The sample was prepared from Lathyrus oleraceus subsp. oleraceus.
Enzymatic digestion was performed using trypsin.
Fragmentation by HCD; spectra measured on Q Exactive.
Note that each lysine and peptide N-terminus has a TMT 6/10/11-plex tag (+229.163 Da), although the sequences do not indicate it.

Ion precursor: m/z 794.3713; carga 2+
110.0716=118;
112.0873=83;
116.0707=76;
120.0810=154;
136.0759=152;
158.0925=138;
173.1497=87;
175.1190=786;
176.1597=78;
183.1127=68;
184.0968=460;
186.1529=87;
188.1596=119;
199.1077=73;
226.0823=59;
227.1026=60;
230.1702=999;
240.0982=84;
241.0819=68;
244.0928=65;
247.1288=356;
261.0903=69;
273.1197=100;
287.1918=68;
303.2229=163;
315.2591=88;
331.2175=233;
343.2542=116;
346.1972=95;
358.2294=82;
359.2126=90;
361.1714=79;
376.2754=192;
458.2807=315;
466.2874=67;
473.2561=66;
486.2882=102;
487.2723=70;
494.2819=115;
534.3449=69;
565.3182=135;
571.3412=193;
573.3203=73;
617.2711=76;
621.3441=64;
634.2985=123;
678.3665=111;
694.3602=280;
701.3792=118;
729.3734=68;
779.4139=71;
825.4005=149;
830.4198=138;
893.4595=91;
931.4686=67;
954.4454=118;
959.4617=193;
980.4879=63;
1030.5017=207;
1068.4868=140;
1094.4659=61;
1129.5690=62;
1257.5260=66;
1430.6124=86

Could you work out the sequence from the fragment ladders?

The 2+ precursor ion, m/z 794.3713, has neutral mass 1586.728 Da.

Beginning at water plus a proton (19.018), read the y ions from the C-terminus:
y1 175.1190: +156.1012 = R
y 634.2985: +459.1795 = an unread stretch
y 1094.4659: +460.1674 = an unread stretch
y 1257.5260: +163.0601 = Y
What is left from the last y ion to MH+: 330.21 = T with the terminal +229.16

The b ions, taken from the N-terminus, build up from a proton (1.007):
b1 331.2175: +330.2102 = T with the terminal +229.16
b2 494.2819: +163.0644 = Y
b3 565.3182: +71.0363 = A
b4 694.3602: +129.0420 = E
b5 825.4005: +131.0403 = M
b6 954.4454: +129.0449 = E
b7 1068.4868: +114.0414 = N

From b 1068.4868, y 175.1190 and the neutral mass: 345.14 = an unread stretch

From these steps alone: TYAEMEN[gap 345.14]R.

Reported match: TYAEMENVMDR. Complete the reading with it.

- VMD: calculated 345.136, observed 345.14
Peptide mass: 1586.727 Da (calculated).

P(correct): 99%
Fragment assignments:
- tag ion, 230.1702
- y1, 175.1190
- b4, 694.3602
- b1, 331.2175
- a1, 303.2229
- imm. Y, 136.0759
- b5, 825.4005
- b7, 1068.4868
- y1-NH3, 158.0925
- b3, 565.3182
- y5, 634.2985
- b6, 954.4454
- b2, 494.2819
- y2-NH3, 273.1197
- imm. R-NH3, 112.0873
- y5-NH3, 617.2711
- a2, 466.2874
- y10, 1257.5260
- y9, 1094.4659